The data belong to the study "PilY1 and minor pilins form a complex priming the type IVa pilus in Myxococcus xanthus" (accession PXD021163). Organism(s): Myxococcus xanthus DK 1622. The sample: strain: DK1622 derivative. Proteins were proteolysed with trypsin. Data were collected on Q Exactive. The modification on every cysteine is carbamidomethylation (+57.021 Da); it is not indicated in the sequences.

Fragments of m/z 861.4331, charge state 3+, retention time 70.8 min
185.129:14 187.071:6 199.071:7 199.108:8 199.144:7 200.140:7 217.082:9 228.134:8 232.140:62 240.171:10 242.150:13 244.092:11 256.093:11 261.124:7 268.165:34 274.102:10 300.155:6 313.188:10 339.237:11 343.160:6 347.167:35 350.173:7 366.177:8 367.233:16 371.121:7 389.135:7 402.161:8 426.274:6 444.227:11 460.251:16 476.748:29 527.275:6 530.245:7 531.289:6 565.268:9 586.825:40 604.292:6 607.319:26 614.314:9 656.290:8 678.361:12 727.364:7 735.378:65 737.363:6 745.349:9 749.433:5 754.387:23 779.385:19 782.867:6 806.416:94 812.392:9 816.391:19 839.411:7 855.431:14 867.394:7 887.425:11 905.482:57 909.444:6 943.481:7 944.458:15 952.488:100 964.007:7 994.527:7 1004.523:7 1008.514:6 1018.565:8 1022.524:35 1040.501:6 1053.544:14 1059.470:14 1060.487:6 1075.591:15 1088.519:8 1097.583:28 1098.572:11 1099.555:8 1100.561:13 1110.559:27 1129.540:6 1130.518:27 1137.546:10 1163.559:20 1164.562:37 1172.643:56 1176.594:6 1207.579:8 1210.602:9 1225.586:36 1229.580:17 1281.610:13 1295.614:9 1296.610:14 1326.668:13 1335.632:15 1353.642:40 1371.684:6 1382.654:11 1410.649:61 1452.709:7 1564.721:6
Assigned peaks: 531.29 y4 | 678.36 y5 +F | 735.38 y6 +G | 806.42 y7 +A | 905.48 y8 +V | 1018.57 y9 +L | 1075.59 y10 +G | 1172.64 y11 +P | 586.83 y11++ | 964.01 y18++ | 1097.58 y21++ +PAV | 274.10 b3 +GDT | 389.14 b4 +D | 656.29 b7 +PAV | 812.39 b8 +R | 909.44 b9 +P | 1008.51 b10 +V | 1137.55 b11 +E | 1281.61 b13 +GS | 1410.65 b14 +E | 1564.72 b16 +PG | 782.87 b16++ | 839.41 b17++ +L | 1371.68 y13-NH3 | 779.39 y15-NH3++ | 1004.52 y19-H2O++ | 256.09 b3-H2O | 371.12 b4-H2O | 745.35 b15-H2O++ | 944.46 b20-NH3++ | 1382.65 a14 | 855.43 precursor-H2O+++ | 228.13 internal-VAG | 268.17 internal-PAV | 367.23 internal-PGLV
Proposed peptide: GDTDPAVRPVEGSEPGLVAGFNLER
ID confidence: 99%
Runners-up: nothing close
Modifications: none
Formula: C111H176N32O39
Monoisotopic mass: 2581.2772 Da
Precursor error: +0.1 ppm
From protein: Pilin regulatory protein PilR (pilR, Q1D0A2)
Position in protein: 398-422
Protein's organism: Myxococcus xanthus
Order not fixed by the main ion series: G1-T3, P5-V7, G12-S13, N22-R25